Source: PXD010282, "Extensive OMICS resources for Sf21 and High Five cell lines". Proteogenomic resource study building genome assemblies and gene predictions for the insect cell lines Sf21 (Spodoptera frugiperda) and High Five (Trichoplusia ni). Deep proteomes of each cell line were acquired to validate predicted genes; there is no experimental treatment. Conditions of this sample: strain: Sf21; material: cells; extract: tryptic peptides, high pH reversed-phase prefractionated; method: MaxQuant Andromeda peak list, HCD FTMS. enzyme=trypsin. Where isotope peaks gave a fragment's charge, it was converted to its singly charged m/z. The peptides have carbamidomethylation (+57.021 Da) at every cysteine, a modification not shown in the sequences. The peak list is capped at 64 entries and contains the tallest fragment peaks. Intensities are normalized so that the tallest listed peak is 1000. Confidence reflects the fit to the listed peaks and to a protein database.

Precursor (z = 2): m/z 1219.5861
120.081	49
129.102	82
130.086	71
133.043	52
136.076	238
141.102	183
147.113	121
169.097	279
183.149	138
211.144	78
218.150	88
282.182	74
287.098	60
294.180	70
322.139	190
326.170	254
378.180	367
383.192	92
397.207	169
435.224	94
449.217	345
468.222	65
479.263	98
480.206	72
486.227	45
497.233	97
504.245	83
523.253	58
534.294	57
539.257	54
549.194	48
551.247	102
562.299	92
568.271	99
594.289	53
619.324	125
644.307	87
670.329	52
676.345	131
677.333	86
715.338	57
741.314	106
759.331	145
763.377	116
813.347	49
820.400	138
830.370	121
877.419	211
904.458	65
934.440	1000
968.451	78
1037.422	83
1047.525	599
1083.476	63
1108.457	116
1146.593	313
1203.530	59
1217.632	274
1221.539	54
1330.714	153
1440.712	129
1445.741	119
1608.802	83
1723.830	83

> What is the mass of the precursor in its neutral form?
2437.158 Da, the result of (m/z minus 1.00728) times 2.

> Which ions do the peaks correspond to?
147.113 -> y1 +K; 218.150 -> y2 +A; 378.180 -> y3 +C; 449.217 -> y4 +A; 562.299 -> y5 +L; 619.324 -> y6 +G; 676.345 -> y7 +G; 763.377 -> y8 +S; 820.400 -> y9 +G; 877.419 -> y10 +G; 934.440 -> y11 +G; 1047.525 -> y12 +I; 1146.593 -> y13 +V; 1217.632 -> y14 +A; 1330.714 -> y15 +L; 1445.741 -> y16 +D; 1608.802 -> y17 +Y; 1723.830 -> y18 +D; 169.097 -> b2 +AP; 282.182 -> b3 +I; 397.207 -> b4 +D; 568.271 -> b6 +GN; 715.338 -> b7 +F; 830.370 -> b8 +D; 1108.457 -> b10 +YD; 1221.539 -> b11 +L; 129.102 -> y1-H2O; 130.086 -> y1-NH3; 551.247 -> b6-NH3; 813.347 -> b8-NH3; 1203.530 -> b11-H2O; 141.102 -> a2; 183.149 -> int(PI-CO); 211.144 -> int(PI); 287.098 -> int(DGN); 326.170 -> int(PID); 383.192 -> int(PIDG); 497.233 -> int(PIDGN); 644.307 -> int(PIDGNF); 120.081 -> imm. F; 133.043 -> imm. C(cam); 136.076 -> imm. Y

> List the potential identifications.
APIDGNFDYDLAVIGGGSGGLACAK
Est. probability: 99%

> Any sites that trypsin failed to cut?
Zero missed sites.